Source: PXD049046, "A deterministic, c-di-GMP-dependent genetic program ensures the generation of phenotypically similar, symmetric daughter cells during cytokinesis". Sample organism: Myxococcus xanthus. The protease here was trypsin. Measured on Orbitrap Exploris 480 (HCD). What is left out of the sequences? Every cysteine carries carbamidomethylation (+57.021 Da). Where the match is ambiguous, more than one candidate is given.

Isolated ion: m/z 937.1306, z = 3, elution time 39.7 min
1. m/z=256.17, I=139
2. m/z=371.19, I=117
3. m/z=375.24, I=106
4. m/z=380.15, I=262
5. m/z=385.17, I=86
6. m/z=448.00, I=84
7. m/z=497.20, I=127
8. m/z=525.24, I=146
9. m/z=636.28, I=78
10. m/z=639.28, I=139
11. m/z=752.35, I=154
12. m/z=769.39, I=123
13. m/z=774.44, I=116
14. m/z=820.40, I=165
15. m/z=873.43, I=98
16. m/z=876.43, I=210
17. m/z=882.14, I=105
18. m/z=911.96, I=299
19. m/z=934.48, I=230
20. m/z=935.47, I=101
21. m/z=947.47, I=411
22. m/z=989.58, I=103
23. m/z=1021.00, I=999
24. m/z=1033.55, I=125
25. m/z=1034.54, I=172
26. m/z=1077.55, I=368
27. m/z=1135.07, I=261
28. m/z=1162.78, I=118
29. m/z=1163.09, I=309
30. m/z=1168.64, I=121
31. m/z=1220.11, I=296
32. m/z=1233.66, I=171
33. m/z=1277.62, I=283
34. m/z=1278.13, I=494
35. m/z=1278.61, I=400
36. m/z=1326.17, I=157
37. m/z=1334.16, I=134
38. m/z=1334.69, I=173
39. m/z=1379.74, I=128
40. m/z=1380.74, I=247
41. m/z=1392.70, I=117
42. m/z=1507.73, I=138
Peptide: AALDNGNIFAALMDACKVCTLGQLSR, probability 0.99
Mods: only the fixed ones; Elemental formula: C118H197N35O38S3; Monoisotopic mass: 2808.3721 Da; Precursor mass error: -0.8 ppm; Matched intensity: 63%; Backbone bonds with an ion: 15 of 25; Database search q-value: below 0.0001; Protein: Fused isobutyryl-CoA mutase (icmF, A0A7Y4MQV6); Species: Myxococcus xanthus; Precursor neutral mass: 2808.370 Da; Residues whose order the peaks leave open: G6-N7, L12-M13, A15-K17, T20-Q23, L24-R26
Peak identities:
ion	m/z
b3	256.17
b4	371.19
y3	375.24
b6-NH3	525.24
b7-NH3	639.28
b8-NH3	752.35
b8	769.39
y7	774.44
y15^2	876.43
y16^2	911.96
y8	934.48
y17^2	947.47
y18^2	1021.00
y9	1033.55
y19^2	1077.55
y21^2	1163.09
y22^2	1220.11
y23^2	1277.62
y23^2 13C	1278.13
y24^2	1334.16
y12	1392.70
y13	1507.73